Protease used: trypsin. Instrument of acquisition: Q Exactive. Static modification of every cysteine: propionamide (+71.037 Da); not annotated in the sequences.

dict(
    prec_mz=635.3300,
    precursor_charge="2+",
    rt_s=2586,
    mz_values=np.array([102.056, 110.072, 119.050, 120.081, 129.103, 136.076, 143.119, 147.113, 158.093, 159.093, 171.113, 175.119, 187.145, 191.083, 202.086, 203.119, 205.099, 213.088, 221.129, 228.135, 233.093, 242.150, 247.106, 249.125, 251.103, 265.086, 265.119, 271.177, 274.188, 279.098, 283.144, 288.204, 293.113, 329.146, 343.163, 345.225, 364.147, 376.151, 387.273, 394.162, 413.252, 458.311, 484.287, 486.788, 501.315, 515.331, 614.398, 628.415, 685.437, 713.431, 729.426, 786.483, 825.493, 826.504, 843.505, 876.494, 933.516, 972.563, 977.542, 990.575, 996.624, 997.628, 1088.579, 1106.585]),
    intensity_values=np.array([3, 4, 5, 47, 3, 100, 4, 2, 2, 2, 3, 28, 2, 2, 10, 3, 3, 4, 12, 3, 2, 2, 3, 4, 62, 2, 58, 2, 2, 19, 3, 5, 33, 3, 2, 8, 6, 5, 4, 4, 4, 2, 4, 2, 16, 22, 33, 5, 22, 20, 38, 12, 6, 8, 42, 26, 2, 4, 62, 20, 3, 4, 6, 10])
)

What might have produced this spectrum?
- YETFDINVLR [almost certain]

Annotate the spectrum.
102.056,E immonium
120.081,F immonium
136.076,Y immonium
158.093,y1-NH3+
175.119,y1+
221.129,int(TF-CO)
228.135,int(IN)
249.125,int(TF)
265.119,a2+
271.177,y2-NH3+
288.204,y2+
293.113,b2+
343.163,int(DIN)
376.151,b3-H2O+
387.273,y3+
394.162,b3+
484.287,y4-NH3+
501.315,y4+
614.398,y5+
729.426,y6+
876.494,y7+
977.542,y8+
1088.579,y9-H2O+
1106.585,y9+
Probable co-eluting peptide: DYFGTGLGIAVR (2+, m/z 634.84): y2+ 274.188, b2+ 279.098, y3+ 345.225, y4+ 458.311, y5+ 515.331, y6+ 628.415, y7+ 685.437, y8+ 786.483, y9+ 843.505, y10+ 990.575